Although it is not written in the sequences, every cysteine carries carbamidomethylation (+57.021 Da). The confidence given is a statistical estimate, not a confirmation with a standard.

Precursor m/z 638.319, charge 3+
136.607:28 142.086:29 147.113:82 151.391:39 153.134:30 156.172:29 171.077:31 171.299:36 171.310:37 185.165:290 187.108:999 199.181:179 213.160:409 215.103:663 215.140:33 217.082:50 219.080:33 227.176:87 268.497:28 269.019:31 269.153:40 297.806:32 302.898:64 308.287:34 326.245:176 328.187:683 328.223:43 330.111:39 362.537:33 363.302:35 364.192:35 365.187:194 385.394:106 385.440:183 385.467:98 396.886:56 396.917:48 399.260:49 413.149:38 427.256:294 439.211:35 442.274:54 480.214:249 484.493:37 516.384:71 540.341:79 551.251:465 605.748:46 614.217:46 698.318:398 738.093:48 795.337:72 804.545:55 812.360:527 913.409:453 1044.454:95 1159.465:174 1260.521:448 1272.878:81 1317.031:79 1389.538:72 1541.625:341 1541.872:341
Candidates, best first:
1. DVLVLLTDMTNFADSMK	medium, 80%
2. DVLVLLTDMTNFADAM[Oxidation]K	very low, 5%
The fragments do not clearly separate these candidates.
Peak assignments (best match):
136.607 28 ?
142.086 29 ?
147.113 82 y1
151.391 39 ?
153.134 30 ?
156.172 29 ?
171.077 31 ?
171.299 36 ?
171.310 37 ?
185.165 290 int(VL-28)
187.108 999 a2
199.181 179 int(LL-28)
213.160 409 int(VL)
215.103 663 b2
215.140 33 int(LT)
217.082 50 int(TD)
219.080 33 int(SM)
227.176 87 int(LL)
268.497 28 ?
269.019 31 ?
269.153 40 ?
297.806 32 ?
302.898 64 ?
308.287 34 ?
326.245 176 int(LVL)
328.187 683 b3
328.223 43 int(LLT)
330.111 39 ?
362.537 33 ?
363.302 35 ?
364.192 35 ?
365.187 194 y3
385.394 106 ?
385.440 183 ?
385.467 98 ?
396.886 56 ?
396.917 48 ?
399.260 49 a4
413.149 38 ?
427.256 294 b4
439.211 35 ?
442.274 54 ?
480.214 249 y4
484.493 37 ?
516.384 71 ?
540.341 79 b5
551.251 465 y5
605.748 46 ?
614.217 46 ?
698.318 398 y6
738.093 48 ?
795.337 72 y7-17
804.545 55 ?
812.360 527 y7
913.409 453 y8
1044.454 95 y9
1159.465 174 ?
1260.521 448 y11
1272.878 81 ?
1317.031 79 ?
1389.538 72 ?
1541.625 341 ?
1541.872 341 ?

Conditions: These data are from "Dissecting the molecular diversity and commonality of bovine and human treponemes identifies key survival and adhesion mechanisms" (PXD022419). Conditions of this sample: organism: Treponema phagedenis; material: cell pellet. Enzyme used for proteolysis: trypsin. Mass spectrometer used: Q Exactive.